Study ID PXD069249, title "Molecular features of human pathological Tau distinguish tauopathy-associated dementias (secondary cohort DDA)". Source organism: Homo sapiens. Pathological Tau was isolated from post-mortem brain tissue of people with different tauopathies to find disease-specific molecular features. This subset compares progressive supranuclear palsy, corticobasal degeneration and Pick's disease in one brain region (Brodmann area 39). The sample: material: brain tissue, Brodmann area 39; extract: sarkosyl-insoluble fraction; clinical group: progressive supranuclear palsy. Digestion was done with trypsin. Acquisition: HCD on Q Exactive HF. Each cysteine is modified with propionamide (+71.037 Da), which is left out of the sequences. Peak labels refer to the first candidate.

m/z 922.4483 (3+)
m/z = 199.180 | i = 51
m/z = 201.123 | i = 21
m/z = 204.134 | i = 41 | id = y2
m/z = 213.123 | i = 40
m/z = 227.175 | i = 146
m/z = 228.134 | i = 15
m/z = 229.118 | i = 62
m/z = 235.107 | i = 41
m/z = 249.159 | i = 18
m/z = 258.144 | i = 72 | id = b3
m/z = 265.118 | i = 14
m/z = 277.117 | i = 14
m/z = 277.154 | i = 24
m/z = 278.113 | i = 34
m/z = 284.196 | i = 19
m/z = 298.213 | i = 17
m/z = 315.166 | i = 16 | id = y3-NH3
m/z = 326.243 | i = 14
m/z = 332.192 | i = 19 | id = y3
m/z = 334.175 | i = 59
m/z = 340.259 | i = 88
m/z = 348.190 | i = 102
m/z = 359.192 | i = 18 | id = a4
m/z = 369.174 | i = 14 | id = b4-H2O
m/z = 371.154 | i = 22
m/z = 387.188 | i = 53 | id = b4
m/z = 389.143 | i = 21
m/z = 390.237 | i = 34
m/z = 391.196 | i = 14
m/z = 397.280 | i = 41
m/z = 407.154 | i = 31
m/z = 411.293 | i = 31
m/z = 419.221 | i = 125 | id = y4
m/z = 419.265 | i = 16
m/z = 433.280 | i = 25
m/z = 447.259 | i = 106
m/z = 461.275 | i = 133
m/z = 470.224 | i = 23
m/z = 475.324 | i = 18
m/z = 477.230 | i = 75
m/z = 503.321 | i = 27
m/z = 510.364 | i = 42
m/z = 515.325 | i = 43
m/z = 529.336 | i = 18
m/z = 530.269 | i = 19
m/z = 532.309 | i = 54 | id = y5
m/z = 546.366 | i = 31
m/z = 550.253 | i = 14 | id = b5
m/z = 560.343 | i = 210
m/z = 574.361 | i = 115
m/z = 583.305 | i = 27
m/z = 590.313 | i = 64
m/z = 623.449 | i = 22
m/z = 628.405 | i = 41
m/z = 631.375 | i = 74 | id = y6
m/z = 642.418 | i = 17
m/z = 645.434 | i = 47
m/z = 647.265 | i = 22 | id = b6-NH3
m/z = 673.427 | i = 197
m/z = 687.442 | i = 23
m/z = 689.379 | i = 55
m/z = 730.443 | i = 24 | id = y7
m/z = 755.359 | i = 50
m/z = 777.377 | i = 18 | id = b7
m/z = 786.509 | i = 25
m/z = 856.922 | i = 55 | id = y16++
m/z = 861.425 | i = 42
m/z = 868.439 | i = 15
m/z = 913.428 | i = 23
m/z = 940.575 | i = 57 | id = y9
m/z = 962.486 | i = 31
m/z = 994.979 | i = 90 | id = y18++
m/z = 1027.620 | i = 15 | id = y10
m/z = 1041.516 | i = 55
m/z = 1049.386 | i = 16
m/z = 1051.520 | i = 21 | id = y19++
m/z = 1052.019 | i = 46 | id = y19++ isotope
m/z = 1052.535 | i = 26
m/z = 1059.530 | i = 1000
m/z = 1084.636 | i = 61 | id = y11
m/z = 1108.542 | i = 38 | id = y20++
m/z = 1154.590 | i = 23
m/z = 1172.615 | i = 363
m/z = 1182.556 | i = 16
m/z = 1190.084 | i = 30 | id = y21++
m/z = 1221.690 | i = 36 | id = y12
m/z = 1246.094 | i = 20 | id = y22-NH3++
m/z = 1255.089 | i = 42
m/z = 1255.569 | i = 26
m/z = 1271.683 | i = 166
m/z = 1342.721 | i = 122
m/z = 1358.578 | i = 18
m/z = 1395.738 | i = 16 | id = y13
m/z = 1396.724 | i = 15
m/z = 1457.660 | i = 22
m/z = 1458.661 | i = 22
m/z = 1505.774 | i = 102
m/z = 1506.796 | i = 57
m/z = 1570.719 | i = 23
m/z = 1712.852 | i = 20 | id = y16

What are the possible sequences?
SAVEYNIFEGMECHGSPLVVISQGK [0.99]
Probably co-isolated: LLIYAVLPTGDVIGDSAK/2 at m/z 923.02, with 227.175 (b2); 340.259 (b3); 477.230 (y5); 503.321 (b4); 574.361 (b5); 590.313 (y6); 673.427 (b6); 689.379 (y7); 786.509 (b7); 861.425 (y9); 1059.530 (y11); 1172.615 (y12); 1271.683 (y13); 1342.721 (y14); 1505.774 (y15)